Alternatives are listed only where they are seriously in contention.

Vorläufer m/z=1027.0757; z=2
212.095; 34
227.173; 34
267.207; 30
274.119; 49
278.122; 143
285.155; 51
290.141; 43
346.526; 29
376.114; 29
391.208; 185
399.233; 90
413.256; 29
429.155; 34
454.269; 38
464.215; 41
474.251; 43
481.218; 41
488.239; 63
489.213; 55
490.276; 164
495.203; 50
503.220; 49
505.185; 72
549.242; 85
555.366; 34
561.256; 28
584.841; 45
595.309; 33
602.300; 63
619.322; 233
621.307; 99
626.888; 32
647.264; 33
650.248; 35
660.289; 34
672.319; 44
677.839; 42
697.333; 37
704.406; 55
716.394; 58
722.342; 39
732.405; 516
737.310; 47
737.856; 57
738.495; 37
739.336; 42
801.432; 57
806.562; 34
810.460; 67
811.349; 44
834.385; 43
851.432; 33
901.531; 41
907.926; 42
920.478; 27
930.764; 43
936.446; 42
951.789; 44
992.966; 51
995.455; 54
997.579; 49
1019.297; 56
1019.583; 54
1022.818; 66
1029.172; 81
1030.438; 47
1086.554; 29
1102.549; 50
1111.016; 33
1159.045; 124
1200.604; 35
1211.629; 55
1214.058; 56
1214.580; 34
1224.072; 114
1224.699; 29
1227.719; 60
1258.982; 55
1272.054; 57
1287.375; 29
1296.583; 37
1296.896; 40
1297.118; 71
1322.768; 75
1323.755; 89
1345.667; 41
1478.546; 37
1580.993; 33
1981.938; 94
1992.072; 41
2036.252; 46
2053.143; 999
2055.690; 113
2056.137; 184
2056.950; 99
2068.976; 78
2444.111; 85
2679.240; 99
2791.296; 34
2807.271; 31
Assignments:
1224.699 → y11
278.122 → b2 +(+26)-NH
391.208 → b3 +L
490.276 → b4 +V
619.322 → b5 +E
732.405 → b6 +I
399.233 → y3-H2O
602.300 → b5-NH3
704.406 → a6
2053.143 → prec
Leading candidate: (+26)-NHLVEIPPNLPSSLVELR - 25%

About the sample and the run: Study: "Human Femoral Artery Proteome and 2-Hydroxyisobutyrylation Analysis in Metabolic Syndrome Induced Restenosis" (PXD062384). Species: Homo sapiens. Protease: trypsin. Measured on timsTOF Pro. Note that fragments of known charge are reported as if singly charged.